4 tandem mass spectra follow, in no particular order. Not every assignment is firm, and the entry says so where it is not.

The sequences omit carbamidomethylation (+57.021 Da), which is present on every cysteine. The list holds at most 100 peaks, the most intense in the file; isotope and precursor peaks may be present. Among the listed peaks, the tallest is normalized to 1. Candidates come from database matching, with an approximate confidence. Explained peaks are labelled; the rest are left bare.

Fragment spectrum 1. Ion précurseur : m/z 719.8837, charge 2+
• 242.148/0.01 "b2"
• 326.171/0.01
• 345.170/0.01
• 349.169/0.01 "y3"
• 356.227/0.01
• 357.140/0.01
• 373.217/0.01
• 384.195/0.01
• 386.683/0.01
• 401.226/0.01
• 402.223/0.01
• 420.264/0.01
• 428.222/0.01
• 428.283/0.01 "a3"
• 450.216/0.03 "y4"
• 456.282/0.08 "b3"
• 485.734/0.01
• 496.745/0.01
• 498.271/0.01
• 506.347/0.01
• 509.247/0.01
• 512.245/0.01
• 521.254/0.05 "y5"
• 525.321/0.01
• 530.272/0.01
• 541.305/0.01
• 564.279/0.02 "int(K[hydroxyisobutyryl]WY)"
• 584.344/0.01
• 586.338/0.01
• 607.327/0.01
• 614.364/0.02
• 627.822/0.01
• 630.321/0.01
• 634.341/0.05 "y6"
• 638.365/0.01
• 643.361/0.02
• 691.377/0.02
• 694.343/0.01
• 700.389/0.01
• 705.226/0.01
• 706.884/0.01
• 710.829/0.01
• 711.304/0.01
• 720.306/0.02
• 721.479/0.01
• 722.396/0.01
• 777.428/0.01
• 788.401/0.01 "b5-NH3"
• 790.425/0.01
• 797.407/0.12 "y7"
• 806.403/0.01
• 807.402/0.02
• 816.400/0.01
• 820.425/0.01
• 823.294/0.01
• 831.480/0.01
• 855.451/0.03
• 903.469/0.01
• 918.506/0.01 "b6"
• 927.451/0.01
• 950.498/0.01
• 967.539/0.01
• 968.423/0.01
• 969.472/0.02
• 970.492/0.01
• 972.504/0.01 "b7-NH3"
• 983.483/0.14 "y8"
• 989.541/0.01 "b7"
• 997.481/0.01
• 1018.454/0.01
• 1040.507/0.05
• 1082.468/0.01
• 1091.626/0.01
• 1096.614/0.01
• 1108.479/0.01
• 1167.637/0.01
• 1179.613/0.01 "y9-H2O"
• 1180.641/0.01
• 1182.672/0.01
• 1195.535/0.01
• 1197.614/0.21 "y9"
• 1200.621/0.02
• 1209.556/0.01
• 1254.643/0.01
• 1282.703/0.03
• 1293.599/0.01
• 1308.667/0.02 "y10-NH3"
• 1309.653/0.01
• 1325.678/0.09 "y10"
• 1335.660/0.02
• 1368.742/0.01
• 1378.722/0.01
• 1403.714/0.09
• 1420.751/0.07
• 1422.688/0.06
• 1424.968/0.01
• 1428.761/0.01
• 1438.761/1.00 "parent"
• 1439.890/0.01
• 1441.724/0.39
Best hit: LQK[hydroxyisobutyryl]WYLATSDK [high, 90%]
Elemental formula: C67H103N15O20

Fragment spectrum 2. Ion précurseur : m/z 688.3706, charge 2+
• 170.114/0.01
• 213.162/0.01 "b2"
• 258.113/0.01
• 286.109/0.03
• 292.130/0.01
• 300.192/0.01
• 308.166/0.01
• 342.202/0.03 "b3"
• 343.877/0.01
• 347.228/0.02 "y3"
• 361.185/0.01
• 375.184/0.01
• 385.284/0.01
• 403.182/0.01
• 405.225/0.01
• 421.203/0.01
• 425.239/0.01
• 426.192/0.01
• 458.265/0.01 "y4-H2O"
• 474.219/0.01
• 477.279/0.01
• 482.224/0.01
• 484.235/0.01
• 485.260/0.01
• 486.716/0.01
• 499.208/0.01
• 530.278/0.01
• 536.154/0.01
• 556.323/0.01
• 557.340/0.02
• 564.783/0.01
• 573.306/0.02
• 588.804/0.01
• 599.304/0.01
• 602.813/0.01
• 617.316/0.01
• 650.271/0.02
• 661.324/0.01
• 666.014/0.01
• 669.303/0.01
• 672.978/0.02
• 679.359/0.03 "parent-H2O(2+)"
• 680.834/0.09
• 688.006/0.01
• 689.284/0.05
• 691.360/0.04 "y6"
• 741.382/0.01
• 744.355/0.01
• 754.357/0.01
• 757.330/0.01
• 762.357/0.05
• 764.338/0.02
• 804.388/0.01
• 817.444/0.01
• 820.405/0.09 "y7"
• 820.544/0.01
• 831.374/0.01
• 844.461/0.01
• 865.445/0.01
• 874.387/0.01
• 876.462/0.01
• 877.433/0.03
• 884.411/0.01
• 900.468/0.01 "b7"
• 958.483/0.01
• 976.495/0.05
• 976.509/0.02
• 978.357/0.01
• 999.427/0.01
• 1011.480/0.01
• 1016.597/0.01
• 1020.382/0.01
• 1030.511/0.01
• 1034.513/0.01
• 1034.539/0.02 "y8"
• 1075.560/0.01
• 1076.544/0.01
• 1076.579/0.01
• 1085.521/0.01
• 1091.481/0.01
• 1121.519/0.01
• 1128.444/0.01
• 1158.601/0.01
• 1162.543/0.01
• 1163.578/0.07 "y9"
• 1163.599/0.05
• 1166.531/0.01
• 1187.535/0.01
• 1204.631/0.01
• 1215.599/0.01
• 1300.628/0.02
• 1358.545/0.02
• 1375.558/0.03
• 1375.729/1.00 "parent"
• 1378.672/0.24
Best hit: LVEK[hydroxyisobutyryl]ESQESLK [low, 40%]

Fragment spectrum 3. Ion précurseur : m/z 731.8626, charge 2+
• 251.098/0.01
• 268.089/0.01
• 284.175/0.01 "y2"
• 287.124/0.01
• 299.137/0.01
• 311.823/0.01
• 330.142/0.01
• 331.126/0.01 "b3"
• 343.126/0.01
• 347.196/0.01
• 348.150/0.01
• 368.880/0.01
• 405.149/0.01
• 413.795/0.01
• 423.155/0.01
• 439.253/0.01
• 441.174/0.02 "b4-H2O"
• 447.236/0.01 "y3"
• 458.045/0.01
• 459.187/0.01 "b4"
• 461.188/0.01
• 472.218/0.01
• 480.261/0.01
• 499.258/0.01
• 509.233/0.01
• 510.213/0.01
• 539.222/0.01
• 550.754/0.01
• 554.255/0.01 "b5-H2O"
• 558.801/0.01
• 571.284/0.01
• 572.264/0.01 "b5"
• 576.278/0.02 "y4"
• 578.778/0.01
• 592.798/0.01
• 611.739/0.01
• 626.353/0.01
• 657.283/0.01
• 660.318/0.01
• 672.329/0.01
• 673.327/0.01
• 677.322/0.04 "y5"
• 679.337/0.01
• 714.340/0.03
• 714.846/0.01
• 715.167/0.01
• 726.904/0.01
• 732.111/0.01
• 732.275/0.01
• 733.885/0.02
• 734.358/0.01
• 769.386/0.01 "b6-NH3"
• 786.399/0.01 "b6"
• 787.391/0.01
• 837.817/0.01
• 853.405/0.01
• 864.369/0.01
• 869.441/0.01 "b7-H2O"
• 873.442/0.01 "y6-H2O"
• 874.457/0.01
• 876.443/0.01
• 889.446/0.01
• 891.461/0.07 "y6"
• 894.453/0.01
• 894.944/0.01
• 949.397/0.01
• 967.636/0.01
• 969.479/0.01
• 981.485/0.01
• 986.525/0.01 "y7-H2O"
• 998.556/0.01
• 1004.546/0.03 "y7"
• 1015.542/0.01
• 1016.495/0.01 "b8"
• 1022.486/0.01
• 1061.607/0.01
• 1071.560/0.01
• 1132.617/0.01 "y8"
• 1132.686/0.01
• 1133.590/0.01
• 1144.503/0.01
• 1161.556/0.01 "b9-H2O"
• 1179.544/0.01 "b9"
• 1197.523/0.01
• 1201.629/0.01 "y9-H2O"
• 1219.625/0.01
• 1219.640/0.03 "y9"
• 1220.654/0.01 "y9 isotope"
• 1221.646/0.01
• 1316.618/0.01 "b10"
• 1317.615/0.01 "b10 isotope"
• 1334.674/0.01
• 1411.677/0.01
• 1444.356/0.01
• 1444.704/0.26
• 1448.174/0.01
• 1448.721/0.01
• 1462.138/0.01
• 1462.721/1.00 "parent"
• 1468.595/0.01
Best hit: ENSQLK[hydroxyisobutyryl]TEYHK [low, 40%]

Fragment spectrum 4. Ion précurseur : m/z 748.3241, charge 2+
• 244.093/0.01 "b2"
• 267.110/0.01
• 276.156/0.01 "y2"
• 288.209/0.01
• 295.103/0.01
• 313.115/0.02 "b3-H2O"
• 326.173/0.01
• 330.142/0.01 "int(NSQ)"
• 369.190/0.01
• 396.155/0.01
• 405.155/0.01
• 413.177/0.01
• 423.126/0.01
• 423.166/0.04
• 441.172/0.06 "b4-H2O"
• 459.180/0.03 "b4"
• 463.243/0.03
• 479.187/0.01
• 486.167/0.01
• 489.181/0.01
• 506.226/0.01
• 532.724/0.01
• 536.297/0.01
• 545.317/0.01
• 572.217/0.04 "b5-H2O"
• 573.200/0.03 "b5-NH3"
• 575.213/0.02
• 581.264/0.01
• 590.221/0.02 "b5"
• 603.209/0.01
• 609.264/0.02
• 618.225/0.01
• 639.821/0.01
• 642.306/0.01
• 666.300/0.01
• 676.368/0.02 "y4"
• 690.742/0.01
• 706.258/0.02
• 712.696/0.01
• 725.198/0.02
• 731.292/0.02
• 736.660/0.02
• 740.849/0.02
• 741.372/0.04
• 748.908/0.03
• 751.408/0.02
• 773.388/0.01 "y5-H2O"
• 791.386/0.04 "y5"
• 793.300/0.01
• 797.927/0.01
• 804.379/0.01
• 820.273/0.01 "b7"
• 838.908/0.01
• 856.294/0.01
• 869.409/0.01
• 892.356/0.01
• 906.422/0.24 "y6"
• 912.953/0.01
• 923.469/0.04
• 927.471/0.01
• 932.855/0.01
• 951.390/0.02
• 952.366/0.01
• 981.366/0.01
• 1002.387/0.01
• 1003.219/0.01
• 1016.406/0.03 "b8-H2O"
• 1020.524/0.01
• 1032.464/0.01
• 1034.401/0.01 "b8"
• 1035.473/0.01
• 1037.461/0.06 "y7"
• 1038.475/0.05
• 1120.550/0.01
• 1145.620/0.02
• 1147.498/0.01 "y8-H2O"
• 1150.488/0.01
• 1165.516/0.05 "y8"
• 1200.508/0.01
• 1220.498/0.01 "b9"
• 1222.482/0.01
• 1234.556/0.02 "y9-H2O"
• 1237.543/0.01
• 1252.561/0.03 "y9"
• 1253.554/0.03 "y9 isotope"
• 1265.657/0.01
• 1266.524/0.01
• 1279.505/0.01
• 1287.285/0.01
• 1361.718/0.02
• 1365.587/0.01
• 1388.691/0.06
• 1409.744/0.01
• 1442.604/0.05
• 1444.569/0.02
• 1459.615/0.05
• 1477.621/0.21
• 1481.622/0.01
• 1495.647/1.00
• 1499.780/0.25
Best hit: ENSQMDDK[hydroxyisobutyryl]WEK [high, 90%]
Elemental formula: C62H94N16O25S

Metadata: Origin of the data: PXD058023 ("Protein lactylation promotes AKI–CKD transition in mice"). Species of origin: Mus musculus. enzyme=trypsin. Measured on timsTOF Pro. Charge deconvolution was applied to those fragments whose charge was readable.